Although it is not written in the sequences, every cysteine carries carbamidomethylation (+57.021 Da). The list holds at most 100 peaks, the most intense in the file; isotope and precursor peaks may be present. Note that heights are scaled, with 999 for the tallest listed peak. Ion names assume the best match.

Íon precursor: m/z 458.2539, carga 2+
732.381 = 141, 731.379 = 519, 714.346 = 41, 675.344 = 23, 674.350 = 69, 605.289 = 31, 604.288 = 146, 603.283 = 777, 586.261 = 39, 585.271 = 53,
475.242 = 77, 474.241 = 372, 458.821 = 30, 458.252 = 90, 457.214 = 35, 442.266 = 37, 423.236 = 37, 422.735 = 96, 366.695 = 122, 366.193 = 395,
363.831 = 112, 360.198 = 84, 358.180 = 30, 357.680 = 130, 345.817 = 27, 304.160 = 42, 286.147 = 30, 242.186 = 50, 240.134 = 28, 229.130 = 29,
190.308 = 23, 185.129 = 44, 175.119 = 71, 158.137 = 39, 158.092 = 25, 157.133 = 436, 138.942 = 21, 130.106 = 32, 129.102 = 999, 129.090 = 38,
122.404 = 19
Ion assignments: 175.119 y1, 360.198 y4, 474.241 y6, 603.283 y7, 731.379 y8, 366.193 y8^2+, 185.129 b2, 442.266 b4, 158.092 y1-NH3, 286.147 y3-NH3, 585.271 y7-H2O, 586.261 y7-NH3, 714.346 y8-NH3, 357.680 y8-NH3^2+, 157.133 a2, 458.252 precursor^2+, 158.137 a2 iso1, 358.180 y8-NH3^2+ iso1, 366.695 y8^2+ iso1, 475.242 y6 iso1, 604.288 y7 iso1, 605.289 y7 iso2, 732.381 y8 iso1
Potential peptides:
1. LAKEGGGAGR [0.98]
Mods: none; Monoisotopic mass: 914.4934 Da; Precursor mass error: -0.1 ppm; Backbone bonds with an ion: 5 of 9; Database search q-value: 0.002

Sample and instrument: Experimental condition: organism: Plasmodium falciparum. Protease: trypsin. Fragmentation by HCD.